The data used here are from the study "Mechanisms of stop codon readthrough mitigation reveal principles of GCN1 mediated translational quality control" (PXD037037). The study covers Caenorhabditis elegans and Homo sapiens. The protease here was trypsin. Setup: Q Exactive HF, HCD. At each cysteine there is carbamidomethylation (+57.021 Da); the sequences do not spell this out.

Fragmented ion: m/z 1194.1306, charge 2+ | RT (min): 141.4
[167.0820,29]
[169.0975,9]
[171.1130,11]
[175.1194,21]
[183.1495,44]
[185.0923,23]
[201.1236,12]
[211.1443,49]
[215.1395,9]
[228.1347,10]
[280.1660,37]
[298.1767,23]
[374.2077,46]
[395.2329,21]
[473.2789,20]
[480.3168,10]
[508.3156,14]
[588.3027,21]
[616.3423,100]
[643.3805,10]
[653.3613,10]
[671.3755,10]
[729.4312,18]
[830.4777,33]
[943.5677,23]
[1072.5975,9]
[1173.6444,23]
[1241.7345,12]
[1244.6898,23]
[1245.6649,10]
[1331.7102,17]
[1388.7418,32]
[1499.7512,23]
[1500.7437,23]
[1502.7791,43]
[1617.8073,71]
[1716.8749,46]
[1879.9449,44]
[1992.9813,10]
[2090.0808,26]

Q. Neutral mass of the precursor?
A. Computed: 2386.247 Da. Method: (m/z − 1.00728) × 2.

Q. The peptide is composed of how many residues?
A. Residue count: 23.

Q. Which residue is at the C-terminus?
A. Arginine [R].

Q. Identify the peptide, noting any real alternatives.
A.
#1 PSLPIYVDNGSATEITLPTGSVR: near certain

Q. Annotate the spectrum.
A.
  167.08 b2-H2O+
  175.12 y1+
  183.15 int(LP-CO)
  185.09 b2+
  201.12 int(SL)
  211.14 int(LP)
  215.14 int(IT)
  280.17 b3-H2O+
  298.18 b3+
  374.21 int(PIY)
  395.23 b4+
  473.28 int(PIYV)
  480.32 a5+
  508.32 b5+
  588.30 int(PIYVD)
  616.34 y6+
  643.38 a6+
  653.36 b6-H2O+
  671.38 b6+
  729.43 y7+
  830.48 y8+
  943.57 y9+
  1072.60 y10+
  1173.64 y11+
  1244.69 y12+
  1331.71 y13+
  1388.74 y14+
  1502.78 y15+
  1617.81 y16+
  1716.87 y17+
  1879.94 y18+
  2090.08 y20+

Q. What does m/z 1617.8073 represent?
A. Identity of m/z 1617.8073: y16+ - the last 16 residues (DNGSATEITLPTGSVR), charge 1+.

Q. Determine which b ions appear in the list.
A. b2, b3, b4, b5 and b6.